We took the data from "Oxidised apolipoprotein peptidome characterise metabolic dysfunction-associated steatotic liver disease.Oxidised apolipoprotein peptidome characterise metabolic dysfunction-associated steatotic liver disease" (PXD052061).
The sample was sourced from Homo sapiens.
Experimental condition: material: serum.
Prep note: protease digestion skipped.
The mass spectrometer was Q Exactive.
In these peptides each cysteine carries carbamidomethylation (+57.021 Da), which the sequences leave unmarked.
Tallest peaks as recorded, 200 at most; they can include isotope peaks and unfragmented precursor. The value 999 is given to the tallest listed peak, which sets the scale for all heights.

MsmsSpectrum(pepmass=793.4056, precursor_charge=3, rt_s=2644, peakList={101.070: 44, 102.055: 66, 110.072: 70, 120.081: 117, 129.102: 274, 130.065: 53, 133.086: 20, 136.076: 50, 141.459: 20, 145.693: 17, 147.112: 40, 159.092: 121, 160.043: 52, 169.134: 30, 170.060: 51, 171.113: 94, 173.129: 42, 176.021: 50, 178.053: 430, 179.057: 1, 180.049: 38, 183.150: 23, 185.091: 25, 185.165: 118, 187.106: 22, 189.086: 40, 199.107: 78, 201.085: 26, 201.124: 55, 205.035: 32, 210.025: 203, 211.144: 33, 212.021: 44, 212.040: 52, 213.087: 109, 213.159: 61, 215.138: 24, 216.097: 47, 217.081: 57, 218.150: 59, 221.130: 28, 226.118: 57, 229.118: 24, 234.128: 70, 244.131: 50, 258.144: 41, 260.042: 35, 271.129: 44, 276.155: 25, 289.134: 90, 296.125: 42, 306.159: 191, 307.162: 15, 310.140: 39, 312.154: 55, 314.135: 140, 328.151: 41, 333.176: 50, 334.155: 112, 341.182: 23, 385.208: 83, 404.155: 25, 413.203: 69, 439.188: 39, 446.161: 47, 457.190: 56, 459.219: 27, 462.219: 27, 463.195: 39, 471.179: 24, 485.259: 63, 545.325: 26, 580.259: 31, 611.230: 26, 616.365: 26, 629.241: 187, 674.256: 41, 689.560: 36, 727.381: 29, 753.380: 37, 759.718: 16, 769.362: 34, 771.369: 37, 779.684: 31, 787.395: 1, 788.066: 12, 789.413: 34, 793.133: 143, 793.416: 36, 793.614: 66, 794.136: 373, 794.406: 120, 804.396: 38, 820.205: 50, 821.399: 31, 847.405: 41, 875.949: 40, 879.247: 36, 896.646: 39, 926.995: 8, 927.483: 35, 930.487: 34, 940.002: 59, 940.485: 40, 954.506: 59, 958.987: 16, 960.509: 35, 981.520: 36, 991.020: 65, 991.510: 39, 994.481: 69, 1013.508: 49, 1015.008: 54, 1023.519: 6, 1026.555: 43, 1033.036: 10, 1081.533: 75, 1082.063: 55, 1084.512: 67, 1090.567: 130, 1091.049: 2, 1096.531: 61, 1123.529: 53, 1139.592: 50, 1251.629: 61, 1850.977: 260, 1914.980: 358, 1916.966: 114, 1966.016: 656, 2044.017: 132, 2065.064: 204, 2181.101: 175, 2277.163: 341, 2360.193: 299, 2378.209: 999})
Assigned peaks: 218.150 (y2 +KA) | 333.176 (y3 +D) | 462.219 (y4 +E) | 847.405 (y8) | 994.481 (y9 +F) | 1123.529 (y10 +E) | 1251.629 (y11 +K) | 940.002 (y17^2+) | 1966.016 (y18 +S) | 2065.064 (y19 +V) | 1033.036 (y19^2+) | 1090.567 (y20^2+ +D) | 2277.163 (y21 +P) | 199.107 (b2 +TP) | 314.135 (b3 +D) | 413.203 (b4 +V) | 1916.966 (b18) | 958.987 (b18^2+) | 1023.519 (b19^2+ +E) | 201.124 (y2-17) | 1081.533 (y20-18^2+) | 1082.063 (y20-17^2+) | 296.125 (b3-18) | 753.380 (b8-18) | 1015.008 (b19-17^2+) | 171.113 (a2) | 385.208 (a4) | 787.395 (precursor-18^3+) | 2378.209 (precursor) | 312.154 (int PDV) | 102.055 (imm(E)) | 120.081 (imm(F))
Rank 1: TPDVSSALDKLKEFGNTLEDKA, very high
Modified residues: none; Formula: C103H168N26O38; Calculated mass: 2377.2013 Da; Precursor mass error: -2.7 ppm; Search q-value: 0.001; Taxon: Homo sapiens; Precursor neutral mass: 2377.195 Da